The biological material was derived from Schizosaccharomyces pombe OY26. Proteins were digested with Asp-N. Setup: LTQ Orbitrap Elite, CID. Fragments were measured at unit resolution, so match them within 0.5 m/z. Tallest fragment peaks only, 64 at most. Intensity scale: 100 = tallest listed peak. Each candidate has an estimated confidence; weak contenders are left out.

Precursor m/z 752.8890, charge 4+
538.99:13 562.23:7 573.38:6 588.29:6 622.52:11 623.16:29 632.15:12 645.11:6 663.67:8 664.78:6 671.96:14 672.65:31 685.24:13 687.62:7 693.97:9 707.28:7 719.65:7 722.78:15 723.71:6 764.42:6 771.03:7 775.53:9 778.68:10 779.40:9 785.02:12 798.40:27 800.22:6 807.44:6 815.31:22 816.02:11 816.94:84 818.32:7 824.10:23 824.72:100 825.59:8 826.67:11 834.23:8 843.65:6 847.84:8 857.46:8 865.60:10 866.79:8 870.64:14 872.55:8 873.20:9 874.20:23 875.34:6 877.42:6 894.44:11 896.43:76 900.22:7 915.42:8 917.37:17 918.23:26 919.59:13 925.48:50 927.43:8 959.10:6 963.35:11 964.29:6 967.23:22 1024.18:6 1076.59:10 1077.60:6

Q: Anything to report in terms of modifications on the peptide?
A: Yes, this peptide carries carbamidomethylation on C28.

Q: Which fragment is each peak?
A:
y(6)	562.23
y(13)^2+	671.96
y(14)^2+	722.78
y(16)^2+	824.72
y(17)^2+	874.20
y(18)^2+	917.37
b(6)	573.38
b(9)	963.35
b(10)	1076.59
b(10)^2+	538.99
b(23)^3+	816.94
b(26)^3+	896.43
b(27)^3+	925.48
y(9)-H2O or y(27)^3+	927.43
y(19)^2+ or b(19)-H2O^2+	967.23
b(9) 13C	964.29
b(10) 13C	1077.60

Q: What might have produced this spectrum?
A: DNSGAKNLYIVSVFGTGARLNRLPAASC(cam)G 99%

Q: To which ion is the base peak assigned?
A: For m/z 824.72, the assignment is y(16)^2+: the last 16 residues (FGTGARLNRLPAASCG), charge 2+.